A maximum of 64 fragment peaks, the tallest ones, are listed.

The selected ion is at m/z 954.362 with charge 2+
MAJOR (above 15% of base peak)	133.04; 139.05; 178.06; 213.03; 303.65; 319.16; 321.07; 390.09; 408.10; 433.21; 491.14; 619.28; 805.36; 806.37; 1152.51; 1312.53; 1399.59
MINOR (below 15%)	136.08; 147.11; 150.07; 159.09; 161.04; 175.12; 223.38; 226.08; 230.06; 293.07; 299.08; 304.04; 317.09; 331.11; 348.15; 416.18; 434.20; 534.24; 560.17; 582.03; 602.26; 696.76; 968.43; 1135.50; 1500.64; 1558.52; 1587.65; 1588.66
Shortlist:
1. C[+57.0215]C[+57.0215]STSC[+57.0215]PSYWWNGDK	firm, 99%
Modifications: carbamidomethylation on C1, carbamidomethylation on C2 and carbamidomethylation on C6; Elemental formula: C80H110N22O27S3; Calculated mass: 1906.7073 Da; Share of listed intensity explained: 64%; Backbone bonds with an ion: 11 of 14; Protein match: Succinate dehydrogenase [ubiquinone] iron-sulfur subunit, mitochondrial (SDHB, P21912); Protein positions: 191-205; Order not shown by the fragments: P7-S8, G13-D14
Labelled peaks: a1 = 133.04, imm Y = 136.08, y1 = 147.11, imm W = 159.09, a2 = 293.07, y3 = 319.16, b2 = 321.07, internal PSY = 348.15, b3-18 = 390.09, b3 = 408.10, y4-17 = 416.18, y4 = 433.21, b4-18 = 491.14, y5-17 = 602.26, y5 = 619.28, y6 = 805.36, y7 = 968.43, y9-17 = 1135.50, y9 = 1152.51, y10 = 1312.53, y11 = 1399.59, y12 = 1500.64, y13 = 1587.65, y13 iso1 = 1588.66

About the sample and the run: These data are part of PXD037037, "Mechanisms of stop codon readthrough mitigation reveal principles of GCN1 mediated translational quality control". The study covers Caenorhabditis elegans and Homo sapiens. The protease used was trypsin. Instrument used: Q Exactive HF. Fragmentation used: HCD.